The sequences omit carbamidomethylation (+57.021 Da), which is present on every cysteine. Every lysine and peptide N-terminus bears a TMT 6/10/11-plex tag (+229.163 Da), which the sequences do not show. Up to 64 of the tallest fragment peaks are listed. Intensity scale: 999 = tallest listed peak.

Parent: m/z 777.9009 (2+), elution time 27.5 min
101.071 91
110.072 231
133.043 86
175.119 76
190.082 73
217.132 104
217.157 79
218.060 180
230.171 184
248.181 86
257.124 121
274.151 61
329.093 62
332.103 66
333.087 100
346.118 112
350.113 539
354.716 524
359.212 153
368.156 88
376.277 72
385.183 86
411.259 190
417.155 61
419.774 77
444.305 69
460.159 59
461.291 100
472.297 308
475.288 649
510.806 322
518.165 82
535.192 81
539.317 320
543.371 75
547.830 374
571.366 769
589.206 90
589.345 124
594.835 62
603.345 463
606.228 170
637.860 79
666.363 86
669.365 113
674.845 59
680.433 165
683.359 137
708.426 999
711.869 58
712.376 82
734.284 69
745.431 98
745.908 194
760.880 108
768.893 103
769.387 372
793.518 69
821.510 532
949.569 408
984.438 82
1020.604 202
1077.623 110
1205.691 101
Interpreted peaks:
190.082	y2 +GN
350.113	y3 +C
535.192	y5 +GQ
606.228	y6 +A
734.284	y7 +Q
984.438	y9 +HI
359.212	b1 +E
472.297	b2 +I
571.366	b3 +V
708.426	b4 +H
821.510	b5 +I
949.569	b6 +Q
475.288	b6++
1020.604	b7 +A
510.806	b7++
1077.623	b8 +G
539.317	b8++
1205.691	b9 +Q
603.345	b9++
683.359	b10++ +C
711.869	b11++ +G
332.103	y3-H2O
333.087	y3-NH3
460.159	y4-H2O
518.165	y5-NH3
589.206	y6-NH3
594.835	b9-NH3++
674.845	b10-NH3++
444.305	a2
543.371	a3
680.433	a4
793.518	a5
768.893	precursor-H2O++
769.387	precursor-NH3++
218.060	int(CG)
257.124	int(QAG)
346.118	int(GQC)
385.183	int(QAGQ)
417.155	int(AGQC)
101.071	imm. Q
110.072	imm. H
133.043	imm. C(cam)
230.171	tag ion
712.376	b11++ iso1
Peptide matches:
* EIVHIQAGQCGN: 0.50
* EIVHLQAGQCGN: 0.50
The I/L forms fit the peaks equally well.
Observed mass: 1553.787 Da

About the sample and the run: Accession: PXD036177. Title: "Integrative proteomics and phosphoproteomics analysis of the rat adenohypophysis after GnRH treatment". Source organism: Rattus norvegicus. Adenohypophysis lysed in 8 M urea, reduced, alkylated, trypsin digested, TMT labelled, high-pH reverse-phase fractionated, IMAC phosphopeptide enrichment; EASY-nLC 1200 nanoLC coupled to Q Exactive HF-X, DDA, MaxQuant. Digestion enzyme: trypsin. Ion dissociation was performed by HCD.